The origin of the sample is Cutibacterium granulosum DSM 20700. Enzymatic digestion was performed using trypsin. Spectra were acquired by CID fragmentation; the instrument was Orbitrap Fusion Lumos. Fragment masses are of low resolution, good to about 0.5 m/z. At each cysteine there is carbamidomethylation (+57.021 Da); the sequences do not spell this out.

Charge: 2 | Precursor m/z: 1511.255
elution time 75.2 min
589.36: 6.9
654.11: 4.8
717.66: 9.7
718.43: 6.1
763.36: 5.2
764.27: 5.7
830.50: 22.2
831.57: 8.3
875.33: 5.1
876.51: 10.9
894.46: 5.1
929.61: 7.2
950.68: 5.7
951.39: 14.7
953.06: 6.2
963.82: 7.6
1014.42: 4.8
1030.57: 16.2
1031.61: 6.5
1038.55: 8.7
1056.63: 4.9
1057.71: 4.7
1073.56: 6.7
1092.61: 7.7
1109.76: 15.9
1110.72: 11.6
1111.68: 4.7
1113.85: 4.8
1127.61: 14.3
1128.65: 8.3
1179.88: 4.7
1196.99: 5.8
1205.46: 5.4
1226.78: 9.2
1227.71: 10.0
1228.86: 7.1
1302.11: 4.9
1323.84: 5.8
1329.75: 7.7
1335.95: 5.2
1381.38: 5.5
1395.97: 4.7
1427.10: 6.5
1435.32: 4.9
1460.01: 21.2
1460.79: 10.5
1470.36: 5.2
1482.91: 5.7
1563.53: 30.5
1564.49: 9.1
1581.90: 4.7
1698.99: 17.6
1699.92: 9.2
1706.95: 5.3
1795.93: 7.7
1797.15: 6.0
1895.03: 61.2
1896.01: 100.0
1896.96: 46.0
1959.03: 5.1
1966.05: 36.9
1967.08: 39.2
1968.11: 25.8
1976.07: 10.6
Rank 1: FFAGATNAIYAPVGGDENPVTVLQDVEAR (probable, 90%)
Formula: C135H205N35O44
Monoisotopic mass: 3020.4880 Da
Intensity explained: 38%
Bonds covered: 8 of 28
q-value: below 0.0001
Protein's organism: Cutibacterium granulosum
Measured neutral mass: 3020.495 Da
Order not shown by the fragments: F1-Y10, P12-V13, G14-N18, P19-V20, L23-Q24, D25-R29
Annotated peaks: 1895.03 y(18)+ | 1967.08 y(19)+ M+1 | 1966.05 y(19)+ | 830.50 y(7)+ | 1698.99 y(16)+ | 1030.57 y(9)+ | 1127.61 b(11)+ | 876.51 b(9)-NH3+ | 1699.92 y(16)+ M+1 | 1226.78 y(11)+ | 1038.55 b(10)-H2O+ | 831.57 y(7)+ M+1 | 1128.65 b(11)+ M+1 | 1795.93 b(18)+ | 929.61 y(8)+ | 589.36 y(5)+ | 1031.61 y(9)+ M+1 | 763.36 b(8)-NH3+ | 1056.63 b(10)+